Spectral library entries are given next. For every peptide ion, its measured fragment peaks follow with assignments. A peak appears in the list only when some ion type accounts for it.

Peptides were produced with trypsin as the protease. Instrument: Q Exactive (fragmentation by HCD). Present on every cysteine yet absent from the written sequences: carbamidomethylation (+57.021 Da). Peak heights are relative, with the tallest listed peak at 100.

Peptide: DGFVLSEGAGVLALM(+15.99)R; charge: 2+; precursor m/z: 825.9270
120.081 93 [immonium F]
175.119 43 [y1]
228.134 13 [int AGV]
320.124 100 [b3]
341.219 13 [int AGVL]
391.197 13 [a4]
419.191 37 [b4]
435.238 14 [y3]
506.277 22 [y4]
532.279 12 [b5]
619.365 21 [y5]
775.453 36 [y7]
903.510 48 [y9]
1032.553 26 [y10]
1055.587 33 [y11-CH4SO]
1101.587 11 [y11-H2O]
1119.581 64 [y11]
1168.677 17 [y12-CH4SO]
1232.667 40 [y12]
Est. probability: 0.99